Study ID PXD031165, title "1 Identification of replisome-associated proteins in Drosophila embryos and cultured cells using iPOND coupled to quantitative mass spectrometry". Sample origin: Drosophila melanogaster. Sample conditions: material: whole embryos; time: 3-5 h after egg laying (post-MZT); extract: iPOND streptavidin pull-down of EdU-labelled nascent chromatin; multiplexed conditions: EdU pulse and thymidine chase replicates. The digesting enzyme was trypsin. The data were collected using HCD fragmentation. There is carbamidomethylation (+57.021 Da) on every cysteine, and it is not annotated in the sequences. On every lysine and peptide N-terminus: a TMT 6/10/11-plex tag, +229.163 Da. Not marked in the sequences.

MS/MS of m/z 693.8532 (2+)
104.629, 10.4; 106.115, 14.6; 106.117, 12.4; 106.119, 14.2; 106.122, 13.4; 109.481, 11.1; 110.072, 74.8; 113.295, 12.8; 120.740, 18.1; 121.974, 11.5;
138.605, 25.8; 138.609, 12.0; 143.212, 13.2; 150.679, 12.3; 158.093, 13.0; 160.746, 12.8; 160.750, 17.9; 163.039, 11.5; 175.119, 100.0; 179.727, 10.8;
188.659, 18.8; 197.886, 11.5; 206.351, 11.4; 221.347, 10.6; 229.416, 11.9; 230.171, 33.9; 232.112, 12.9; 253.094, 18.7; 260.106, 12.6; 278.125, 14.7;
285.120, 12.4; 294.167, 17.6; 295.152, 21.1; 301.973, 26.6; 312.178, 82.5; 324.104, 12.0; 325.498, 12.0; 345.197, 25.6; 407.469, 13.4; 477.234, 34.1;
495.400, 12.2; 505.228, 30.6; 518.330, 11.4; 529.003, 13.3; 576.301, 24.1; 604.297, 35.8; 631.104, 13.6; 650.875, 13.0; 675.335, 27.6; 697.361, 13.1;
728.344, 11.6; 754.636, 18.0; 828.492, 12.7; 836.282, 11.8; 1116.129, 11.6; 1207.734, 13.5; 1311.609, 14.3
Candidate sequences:
1. DCVAIATDHR (secure)
PTMs: only the fixed ones
Molecular formula: C54[13C]4H96N17[15N]O19S
Intensity explained: 50%
Backbone bonds with an ion: 6 of 9
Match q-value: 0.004
Neutral mass: 1385.692 Da
Order not shown by the fragments: I5-D8
Annotation: immonium H 110.072, y1-17 158.093, y1 175.119, tag ion 230.171, int CV-28 232.112, int DH 253.094, int CV 260.106, y2-18 294.167, y2-17 295.152, y2 312.178, b1 345.197, a2 477.234, b2 505.228, a3 576.301, b3 604.297, b4 675.335